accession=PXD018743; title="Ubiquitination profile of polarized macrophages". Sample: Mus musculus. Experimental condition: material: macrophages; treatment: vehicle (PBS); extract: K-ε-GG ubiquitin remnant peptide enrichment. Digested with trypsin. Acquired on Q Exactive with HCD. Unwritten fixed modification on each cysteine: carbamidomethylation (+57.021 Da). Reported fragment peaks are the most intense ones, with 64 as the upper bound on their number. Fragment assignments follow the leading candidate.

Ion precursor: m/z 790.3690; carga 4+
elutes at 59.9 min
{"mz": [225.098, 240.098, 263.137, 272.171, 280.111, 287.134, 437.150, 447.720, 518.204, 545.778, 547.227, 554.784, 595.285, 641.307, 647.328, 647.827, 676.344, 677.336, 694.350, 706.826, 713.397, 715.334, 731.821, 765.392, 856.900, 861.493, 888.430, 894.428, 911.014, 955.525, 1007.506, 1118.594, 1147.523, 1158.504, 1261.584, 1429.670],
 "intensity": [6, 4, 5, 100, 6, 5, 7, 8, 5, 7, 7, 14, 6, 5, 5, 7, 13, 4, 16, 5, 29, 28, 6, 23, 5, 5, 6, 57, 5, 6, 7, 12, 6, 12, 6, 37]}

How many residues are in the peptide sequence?
26 amino acid residues.

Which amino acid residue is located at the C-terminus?
Arginine (R)

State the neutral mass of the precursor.
It comes to 3157.447 Da, via (m/z − 1.00728) × 4.

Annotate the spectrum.
272.171 y(2), 287.134 TNA internal, 437.150 CFE internal, 447.720 b(8)^2+, 518.204 K[GG]CD internal, 545.778 b(10)-18^2+, 547.227 y(4), 554.784 b(10)^2+, 595.285 b(5), 641.307 PANQMV internal, 647.328 b(12)^2+, 647.827 b(12)^2+ isotope, 676.344 b(6)-18, 677.336 b(6)-17, 694.350 b(6), 706.826 y(11)-17^2+, 715.334 y(11)^2+, 765.392 b(7), 856.900 b(15)-17^2+, 888.430 y(6), 894.428 b(8), 1007.506 b(9), 1147.523 y(8), 1261.584 y(9), 1429.670 y(11)

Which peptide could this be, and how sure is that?
HEQLSVAEITNACFEPANQMVK[GG]CDPR
Reliability: 99%

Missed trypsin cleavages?
None present.